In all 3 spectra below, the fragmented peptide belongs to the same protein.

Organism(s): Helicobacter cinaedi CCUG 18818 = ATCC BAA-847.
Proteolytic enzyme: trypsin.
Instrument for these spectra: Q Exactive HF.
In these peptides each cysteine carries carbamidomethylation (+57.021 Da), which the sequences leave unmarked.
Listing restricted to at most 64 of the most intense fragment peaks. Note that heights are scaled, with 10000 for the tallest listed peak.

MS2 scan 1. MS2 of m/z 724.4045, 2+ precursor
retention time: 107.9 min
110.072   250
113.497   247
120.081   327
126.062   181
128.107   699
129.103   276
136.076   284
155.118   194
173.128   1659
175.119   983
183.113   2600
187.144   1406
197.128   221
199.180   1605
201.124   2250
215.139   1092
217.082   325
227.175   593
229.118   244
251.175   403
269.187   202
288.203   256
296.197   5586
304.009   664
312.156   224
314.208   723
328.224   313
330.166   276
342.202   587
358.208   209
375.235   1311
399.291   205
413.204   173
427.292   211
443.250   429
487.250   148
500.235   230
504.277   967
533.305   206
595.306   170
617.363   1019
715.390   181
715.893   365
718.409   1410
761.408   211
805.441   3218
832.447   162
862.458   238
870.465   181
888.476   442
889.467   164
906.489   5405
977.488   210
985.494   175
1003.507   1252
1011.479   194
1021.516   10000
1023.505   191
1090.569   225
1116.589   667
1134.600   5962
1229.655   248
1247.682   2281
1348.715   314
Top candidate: VTLLDTSTIESLR 0.99
Fragment matches: {"y9": 1021.516, "y10": 1134.600, "b3-H2O": 296.197, "y8": 906.489, "y7": 805.441, "b2-H2O": 183.113, "y11": 1247.682, "b2": 201.124, "a2": 173.128, "LL-CO internal": 199.180, "y6": 718.409, "TL-CO internal": 187.144, "y3": 375.235, "y9-H2O": 1003.507, "TL internal": 215.139, "y5": 617.363, "y1": 175.119, "y4": 504.277, "b3": 314.208, "y10-H2O": 1116.589, "LL internal": 227.175, "LLD internal": 342.202, "y8-H2O": 888.476, "TLLD internal": 443.250, "parent-NH3++": 715.893, "DT internal": 217.082, "TLL internal": 328.224, "LDT internal": 330.166, "y2": 288.203, "LD internal": 229.118, "LDT-H2O internal": 312.156, "TL-H2O internal": 197.128, "b4": 427.292, "y3-NH3": 358.208, "y8-NH3": 889.467, "y4-NH3": 487.250}

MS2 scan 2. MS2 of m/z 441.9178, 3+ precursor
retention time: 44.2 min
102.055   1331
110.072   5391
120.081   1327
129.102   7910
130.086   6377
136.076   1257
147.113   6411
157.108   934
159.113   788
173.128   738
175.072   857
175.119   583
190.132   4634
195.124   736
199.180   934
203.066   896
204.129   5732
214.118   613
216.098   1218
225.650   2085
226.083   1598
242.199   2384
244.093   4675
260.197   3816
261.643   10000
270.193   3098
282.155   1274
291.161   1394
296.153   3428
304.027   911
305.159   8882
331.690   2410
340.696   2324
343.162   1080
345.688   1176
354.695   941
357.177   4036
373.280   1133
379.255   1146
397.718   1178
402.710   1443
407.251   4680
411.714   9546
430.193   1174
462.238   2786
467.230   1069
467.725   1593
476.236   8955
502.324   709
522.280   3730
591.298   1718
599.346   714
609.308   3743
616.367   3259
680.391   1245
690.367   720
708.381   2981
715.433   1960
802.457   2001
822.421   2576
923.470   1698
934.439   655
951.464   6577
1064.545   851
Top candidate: RIHDSVNEIIK 0.99
Fragment matches: {"b4++": 261.643, "b7++": 411.714, "b8++": 476.236, "b5++": 305.159, "y1-H2O": 129.102, "b8": 951.464, "y1": 147.113, "y1-NH3": 130.086, "b3++": 204.129, "Imm-H": 110.072, "b3": 407.251, "NE internal": 244.093, "NEI internal": 357.177, "y2": 260.197, "b5": 609.308, "b4": 522.280, "b5-H2O++": 296.153, "y5": 616.367, "b2": 270.193, "b6": 708.381, "b7": 822.421, "a2": 242.199, "y6": 715.433, "b5-H2O": 591.298, "a8": 923.470, "NE-H2O internal": 226.083, "b8-NH3++": 467.725, "b7-H2O++": 402.710, "Imm-E": 102.055, "NE-CO internal": 216.098, "b6-H2O++": 345.688, "SVNE internal": 430.193, "a3": 379.255, "y3": 373.280, "VNE internal": 343.162, "b8-H2O++": 467.230, "b6++": 354.695, "DS internal": 203.066, "DS-CO internal": 175.072, "b9": 1064.545, "b3-H2O++": 195.124, "b6-H2O": 690.367, "y5-NH3": 599.346, "y4": 502.324, "b8-NH3": 934.439, "VN internal": 214.118}

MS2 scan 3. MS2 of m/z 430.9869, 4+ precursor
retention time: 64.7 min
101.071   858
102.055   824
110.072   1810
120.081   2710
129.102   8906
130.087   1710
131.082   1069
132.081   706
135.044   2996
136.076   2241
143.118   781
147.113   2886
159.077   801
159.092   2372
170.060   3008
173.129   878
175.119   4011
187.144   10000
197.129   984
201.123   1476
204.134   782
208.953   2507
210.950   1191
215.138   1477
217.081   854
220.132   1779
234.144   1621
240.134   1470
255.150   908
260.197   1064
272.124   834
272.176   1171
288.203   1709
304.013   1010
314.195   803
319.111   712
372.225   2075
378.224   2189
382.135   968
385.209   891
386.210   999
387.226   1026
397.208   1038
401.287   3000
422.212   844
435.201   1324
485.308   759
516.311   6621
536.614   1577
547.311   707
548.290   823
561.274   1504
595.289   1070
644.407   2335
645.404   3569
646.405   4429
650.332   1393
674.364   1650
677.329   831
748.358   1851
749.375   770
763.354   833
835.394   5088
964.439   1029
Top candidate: LSALREYDEKDIIR 0.99
Fragment matches: {"y4": 516.311, "y1": 175.119, "y3": 401.287, "y5": 644.407, "Imm-Y": 136.076, "y6-H2O++": 378.224, "y2": 288.203, "y13+++": 536.614, "b2": 201.123, "y6++": 387.226, "a2": 173.129, "Imm-E": 102.055, "y5-NH3++": 314.195}

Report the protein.
Type IV / VI secretion system protein (HCBAA847_1602, A0AAI8QHB0).

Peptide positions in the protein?
VTLLDTSTIESLR (45-57), LSALREYDEKDIIR (71-84), RIHDSVNEIIK (243-253).

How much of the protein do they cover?
The peptides cover 38 of the 255 residues, i.e. 15%.